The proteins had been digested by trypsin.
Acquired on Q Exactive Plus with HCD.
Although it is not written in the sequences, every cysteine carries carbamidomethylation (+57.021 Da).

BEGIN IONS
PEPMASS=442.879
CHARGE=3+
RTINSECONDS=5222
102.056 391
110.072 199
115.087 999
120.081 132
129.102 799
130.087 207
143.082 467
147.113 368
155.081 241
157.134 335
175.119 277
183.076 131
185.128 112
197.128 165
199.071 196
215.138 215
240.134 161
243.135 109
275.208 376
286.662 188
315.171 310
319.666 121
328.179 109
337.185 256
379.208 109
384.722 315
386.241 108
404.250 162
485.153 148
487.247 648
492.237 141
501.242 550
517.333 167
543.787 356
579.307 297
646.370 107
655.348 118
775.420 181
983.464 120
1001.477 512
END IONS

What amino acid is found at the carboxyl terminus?
Lysine, i.e. K.

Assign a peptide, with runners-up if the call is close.
AALS[Phospho]EEELEKK (secure)

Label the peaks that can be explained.
102.056 Imm-E | 115.087 a2+ | 129.102 y1-H2O+ | 130.087 y1-NH3+ | 143.082 b2+ | 147.113 y1+ | 157.134 internal AL-CO | 185.128 internal AL | 215.138 internal EL-CO | 243.135 internal EL | 275.208 y2+ | 379.208 y6-H2O++ | 386.241 y3-H2O+ | 404.250 y3+ | 487.247 y8-H3PO4++ | 517.333 y4+ | 543.787 y9-H3PO4++ | 579.307 y10-H3PO4++ | 775.420 y6+